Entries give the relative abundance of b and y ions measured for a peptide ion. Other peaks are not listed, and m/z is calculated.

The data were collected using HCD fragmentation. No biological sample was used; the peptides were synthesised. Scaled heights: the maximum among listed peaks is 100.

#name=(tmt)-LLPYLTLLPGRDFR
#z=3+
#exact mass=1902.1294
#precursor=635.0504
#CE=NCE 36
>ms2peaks
175.119 : 10% y1
322.187 : 100% y2
343.254 : 19% b1
374.198 : 7% y6 2+
430.741 : 2% y7 2+
437.214 : 2% y3
456.338 : 31% b2
487.283 : 1% y8 2+
553.391 : 1% b3
716.454 : 22% b4
724.406 : 9% y12 2+
733.968 : 2% b11 2+
747.390 : 15% y6
780.948 : 5% y13 2+
791.482 : 56% b12 2+
829.539 : 10% b5
860.474 : 3% y7
865.016 : 2% b13 2+
930.586 : 12% b6
973.558 : 2% y8
1043.670 : 5% b7
1074.605 : 2% y9
1156.754 : 2% b8
1447.806 : 1% y12
//

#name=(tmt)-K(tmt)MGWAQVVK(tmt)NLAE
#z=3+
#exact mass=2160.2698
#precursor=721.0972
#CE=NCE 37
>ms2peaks
148.060 : 5% y1
219.098 : 6% y2
294.218 : 10% b1 2+
359.738 : 10% b2 2+
388.249 : 25% b3 2+
481.288 : 41% b4 2+
501.313 : 1% y7 2+
516.807 : 42% b5 2+
580.836 : 100% b6 2+
587.428 : 9% b1
630.370 : 42% b7 2+
679.905 : 15% b8 2+
718.469 : 4% b2
775.490 : 5% b3
803.482 : 20% y5
858.534 : 3% b9 2+
902.551 : 18% y6
915.555 : 5% b10 2+
961.569 : 5% b4
1001.619 : 10% y7
1032.606 : 6% b5
1129.678 : 6% y8
1160.665 : 8% b6
1200.715 : 5% y9
1259.734 : 5% b7
1358.802 : 3% b8
//

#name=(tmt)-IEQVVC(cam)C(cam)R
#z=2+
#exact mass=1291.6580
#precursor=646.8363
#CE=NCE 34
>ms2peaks
175.119 : 55% y1
335.150 : 22% y2
343.254 : 86% b1
472.297 : 78% b2
495.180 : 20% y3
594.249 : 28% y4
600.355 : 76% b3
693.317 : 25% y5
699.424 : 94% b4
798.492 : 100% b5
821.376 : 65% y6
950.418 : 100% y7
958.523 : 32% b6
//

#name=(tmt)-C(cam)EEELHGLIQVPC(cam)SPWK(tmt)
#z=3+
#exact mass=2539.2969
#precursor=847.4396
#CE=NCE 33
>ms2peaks
330.208 : 2% y3 2+
376.276 : 14% y1
390.201 : 1% b1
502.265 : 10% y6 2+
514.239 : 27% b6 2+
519.243 : 1% b2
542.750 : 100% b7 2+
551.799 : 1% y7 2+
562.355 : 3% y2
599.292 : 64% b8 2+
648.286 : 2% b3
655.834 : 38% b9 2+
659.408 : 29% y3
719.864 : 52% b10 2+
746.440 : 14% y4
769.398 : 13% b11 2+
777.329 : 11% b4
890.413 : 17% b5
906.471 : 4% y5
1003.523 : 61% y6
1027.472 : 5% b6
1084.493 : 2% b7
1102.592 : 6% y7
1197.577 : 2% b8
1230.650 : 3% y8
1310.661 : 2% b9
1343.734 : 1% y9
1438.720 : 2% b10
1537.788 : 2% b11
//

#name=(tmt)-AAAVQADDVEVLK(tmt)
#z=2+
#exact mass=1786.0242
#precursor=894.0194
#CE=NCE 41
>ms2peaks
301.207 : 46% b1
372.244 : 64% b2
376.276 : 57% y1
443.282 : 100% b3
489.360 : 41% y2
542.350 : 53% b4
588.428 : 27% y3
670.409 : 35% b5
717.471 : 17% y4
741.446 : 9% b6
816.539 : 17% y5
856.473 : 19% b7
931.566 : 12% y6
971.500 : 46% b8
1046.593 : 7% y7
1070.568 : 13% b9
1117.630 : 10% y8
1199.611 : 20% b10
1245.689 : 5% y9
1298.679 : 7% b11
1344.757 : 3% y10
1411.763 : 3% b12
1415.794 : 3% y11
1486.831 : 2% y12
//

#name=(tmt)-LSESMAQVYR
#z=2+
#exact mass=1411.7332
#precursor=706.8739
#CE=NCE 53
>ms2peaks
175.119 : 88% y1
338.182 : 19% y2
343.254 : 52% b1
384.197 : 2% y6 2+
430.286 : 33% b2
437.251 : 6% y3
559.329 : 65% b3
565.309 : 3% y4
636.346 : 3% y5
646.361 : 100% b4
767.387 : 2% y6
777.401 : 27% b5
848.439 : 9% b6
854.419 : 2% y7
976.497 : 2% b7
1070.494 : 1% y9
//

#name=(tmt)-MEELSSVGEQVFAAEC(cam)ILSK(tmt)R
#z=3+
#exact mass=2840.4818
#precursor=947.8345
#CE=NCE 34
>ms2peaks
175.119 : 49% y1
361.211 : 59% b1
490.253 : 47% b2
503.307 : 14% y6 2+
603.347 : 18% y8 2+
619.296 : 100% b3
619.409 : 18% y3
638.866 : 39% y9 2+
712.400 : 75% y10 2+
732.380 : 53% b4
732.493 : 18% y4
819.412 : 49% b5
825.964 : 16% y12 2+
890.485 : 16% y13 2+
906.444 : 94% b6
918.996 : 55% y14 2+
968.530 : 16% y15 2+
1005.512 : 92% b7
1055.562 : 22% y17 2+
1062.534 : 25% b8
1191.576 : 84% b9
1205.687 : 55% y8
1241.146 : 20% y20 2+
1276.724 : 84% y9
1319.635 : 41% b10
1334.192 : 16% b20 2+
1423.793 : 94% y10
1522.861 : 20% y11
//

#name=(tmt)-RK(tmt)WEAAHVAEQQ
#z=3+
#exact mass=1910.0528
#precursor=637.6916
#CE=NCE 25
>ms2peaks
147.076 : 72% y1
275.135 : 29% y2
404.178 : 11% y3
475.215 : 11% y4
529.829 : 4% b4 2+
565.348 : 7% b5 2+
574.283 : 8% y5
600.866 : 17% b6 2+
669.396 : 93% b7 2+
718.930 : 57% b8 2+
754.449 : 67% b9 2+
818.970 : 100% b10 2+
882.999 : 57% b11 2+
//

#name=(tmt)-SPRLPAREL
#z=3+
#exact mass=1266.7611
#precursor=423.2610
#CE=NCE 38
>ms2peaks
132.102 : 12% y1
285.682 : 64% b3 2+
293.171 : 13% y5 2+
317.202 : 68% b1
342.224 : 22% b4 2+
390.750 : 2% b5 2+
417.246 : 9% y3
426.269 : 25% b6 2+
476.290 : 14% y8 2+
488.283 : 15% y4
585.336 : 100% y5
698.420 : 20% y6
//

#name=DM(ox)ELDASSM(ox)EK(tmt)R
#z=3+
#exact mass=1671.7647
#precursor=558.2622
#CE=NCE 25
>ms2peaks
175.119 : 3% y1
263.070 : 30% b2
266.692 : 1% y2 2+
392.112 : 27% b3
448.247 : 4% y5 2+
491.763 : 12% y6 2+
505.196 : 6% b4
527.282 : 27% y7 2+
584.795 : 78% y8 2+
620.223 : 2% b5
641.337 : 64% y9 2+
705.858 : 100% y10 2+
//

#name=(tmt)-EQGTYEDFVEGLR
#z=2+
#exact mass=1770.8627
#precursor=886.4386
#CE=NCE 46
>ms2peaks
175.119 : 100% y1
288.203 : 8% y2
345.224 : 60% y3
359.213 : 68% b1
474.267 : 9% y4
487.271 : 33% b2
544.293 : 26% b3
573.336 : 8% y5
645.341 : 42% b4
720.404 : 51% y6
808.404 : 16% b5
835.431 : 8% y7
937.446 : 11% b6
964.473 : 3% y8
1052.473 : 49% b7
1127.537 : 2% y9
1199.542 : 4% b8
//

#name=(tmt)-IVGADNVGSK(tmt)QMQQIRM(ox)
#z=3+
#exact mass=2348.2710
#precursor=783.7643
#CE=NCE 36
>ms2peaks
166.053 : 11% y1
322.154 : 3% y2
343.254 : 100% b1
435.238 : 2% y3
442.323 : 45% b2
499.344 : 13% b3
570.381 : 15% b4
685.408 : 66% b5
700.419 : 21% b10 2+
726.387 : 4% y10 2+
764.448 : 27% b11 2+
775.921 : 3% y11 2+
799.451 : 37% b6
829.969 : 16% b12 2+
832.942 : 8% y12 2+
893.998 : 18% b13 2+
898.520 : 11% b7
954.485 : 3% y15 2+
955.541 : 6% b8
958.027 : 17% b14 2+
1004.019 : 3% y16 2+
1014.569 : 11% b15 2+
1042.573 : 4% b9
//

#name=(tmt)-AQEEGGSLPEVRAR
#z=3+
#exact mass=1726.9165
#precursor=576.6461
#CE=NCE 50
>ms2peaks
175.119 : 90% y1
201.632 : 2% y3 2+
246.156 : 31% y2
251.166 : 32% y4 2+
301.207 : 84% b1
315.688 : 1% y5 2+
364.214 : 20% y6 2+
402.257 : 6% y3
420.756 : 2% y7 2+
429.266 : 100% b2
501.326 : 10% y4
521.294 : 1% y10 2+
558.308 : 97% b3
630.368 : 5% y5
687.351 : 36% b4
727.421 : 17% y6
744.373 : 41% b5
801.394 : 45% b6
840.505 : 2% y7
888.426 : 14% b7
1001.510 : 2% b8
1041.580 : 1% y10
//

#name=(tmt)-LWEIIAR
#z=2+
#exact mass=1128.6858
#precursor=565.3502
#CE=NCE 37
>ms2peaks
175.119 : 79% y1
246.156 : 9% y2
343.254 : 36% b1
359.240 : 6% y3
472.324 : 33% y4
529.334 : 17% b2
601.367 : 15% y5
658.376 : 100% b3
771.460 : 92% b4
787.446 : 55% y6
884.544 : 37% b5
955.581 : 24% b6
//